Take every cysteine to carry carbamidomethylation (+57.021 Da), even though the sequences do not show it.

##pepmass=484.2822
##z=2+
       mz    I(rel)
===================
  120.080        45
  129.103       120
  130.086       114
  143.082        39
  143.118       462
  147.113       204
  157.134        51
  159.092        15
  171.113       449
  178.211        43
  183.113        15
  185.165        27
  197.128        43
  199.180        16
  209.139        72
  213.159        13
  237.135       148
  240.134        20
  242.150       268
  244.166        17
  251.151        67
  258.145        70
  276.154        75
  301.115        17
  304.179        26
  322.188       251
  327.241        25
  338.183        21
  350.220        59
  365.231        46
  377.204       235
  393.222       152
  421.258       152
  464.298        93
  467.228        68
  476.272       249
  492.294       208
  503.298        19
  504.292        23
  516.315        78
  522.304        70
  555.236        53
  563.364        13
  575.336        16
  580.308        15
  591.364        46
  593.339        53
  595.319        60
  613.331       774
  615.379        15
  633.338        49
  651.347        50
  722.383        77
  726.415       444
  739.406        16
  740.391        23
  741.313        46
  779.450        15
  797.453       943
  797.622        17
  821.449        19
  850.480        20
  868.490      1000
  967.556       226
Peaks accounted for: 147.113 [y(1)], 276.154 [y(2)], 377.204 [y(3)], 476.272 [y(4)], 613.331 [y(5)], 726.415 [y(6)], 797.453 [y(7)], 868.490 [y(8)], 171.113 [b(2)], 242.150 [b(3)], 492.294 [b(5)], 591.364 [b(6)], 821.449 [b(8)], 129.103 [y(1)-H2O], 130.086 [y(1)-NH3], 258.145 [y(2)-H2O], 595.319 [y(5)-H2O], 850.480 [y(8)-H2O], 143.118 [a(2)], 464.298 [a(5)], 563.364 [a(6)], 967.556 [parent], 143.082 [internal AA], 209.139 [internal HV-CO], 237.135 [internal HV], 251.151 [internal LH], 322.188 [internal ALH], 338.183 [internal HVT], 350.220 [internal LHV], 393.222 [internal AALH], 421.258 [internal ALHV], 467.228 [internal HVTE]
Suggested sequence: VAALHVTEK
Match probability: 0.99
Other contenders: none
Calculated mass: 966.5498 Da
Error: +0.0 ppm
Share of listed intensity explained: 87%
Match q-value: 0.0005
Observed mass: 966.550 Da
Residues the ladder does not order: none

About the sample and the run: The study covers Spodoptera frugiperda and Trichoplusia ni. Conditions of this sample: strain: High Five; material: cells; extract: tryptic peptides, high pH reversed-phase prefractionated; method: MaxQuant Andromeda peak list, HCD FTMS. The proteins were cleaved with trypsin. Processing: isotope clusters collapsed and converted to charge 1; other peaks left as measured.